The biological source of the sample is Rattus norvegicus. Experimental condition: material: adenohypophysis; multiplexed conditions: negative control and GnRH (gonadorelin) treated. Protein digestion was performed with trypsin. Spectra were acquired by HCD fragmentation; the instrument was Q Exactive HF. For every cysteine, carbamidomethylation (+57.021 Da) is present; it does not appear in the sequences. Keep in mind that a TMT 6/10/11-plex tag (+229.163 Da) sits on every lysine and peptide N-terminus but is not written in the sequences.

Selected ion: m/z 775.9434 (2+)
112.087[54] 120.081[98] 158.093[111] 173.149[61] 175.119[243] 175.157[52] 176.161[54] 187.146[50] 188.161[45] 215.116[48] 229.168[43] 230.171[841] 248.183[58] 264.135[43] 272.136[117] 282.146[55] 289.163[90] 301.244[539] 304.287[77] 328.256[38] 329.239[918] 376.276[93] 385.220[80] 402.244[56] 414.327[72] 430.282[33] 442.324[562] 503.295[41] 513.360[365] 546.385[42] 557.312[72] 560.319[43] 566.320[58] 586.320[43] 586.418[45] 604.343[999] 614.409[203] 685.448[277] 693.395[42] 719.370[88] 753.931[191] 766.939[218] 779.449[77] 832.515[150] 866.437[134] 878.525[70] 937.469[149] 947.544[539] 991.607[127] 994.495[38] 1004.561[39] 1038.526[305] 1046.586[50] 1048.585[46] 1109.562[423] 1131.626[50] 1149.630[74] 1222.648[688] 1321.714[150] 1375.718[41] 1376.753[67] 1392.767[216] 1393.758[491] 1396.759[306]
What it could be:
  VLATAFDTTLGGR [near certain, 99%]
Chemical formula: C66[13C]4H116N17[15N]O21 | Monoisotopic mass: 1549.8667 Da | Backbone bonds with an ion: 11 of 12 | Protein: Heat shock 70 kDa protein 4 (Hspa4, O88600) | Protein's organism: Rattus norvegicus | Observed mass: 1549.872 Da | Order taken from the database: none
Fragment matches:
m/z 112.087: imm(R-NH3)
m/z 120.081: imm(F)
m/z 158.093: y1-NH3+
m/z 175.119: y1+
m/z 215.116: y2-NH3+
m/z 230.171: cleaved tag
m/z 272.136: y3-NH3+
m/z 289.163: y3+
m/z 301.244: a1+
m/z 329.239: b1+
m/z 385.220: y4-NH3+
m/z 402.244: y4+
m/z 414.327: a2+
m/z 442.324: b2+
m/z 503.295: y5+
m/z 513.360: b3+
m/z 586.418: a4+
m/z 604.343: y6+
m/z 614.409: b4+
m/z 685.448: b5+
m/z 719.370: y7+
m/z 766.939: p-H2O++
m/z 832.515: b6+
m/z 866.437: y8+
m/z 937.469: y9+
m/z 947.544: b7+
m/z 1038.526: y10+
m/z 1048.585: b8+
m/z 1109.562: y11+
m/z 1131.626: b9-H2O+
m/z 1149.630: b9+
m/z 1222.648: y12+
m/z 1376.753: b12+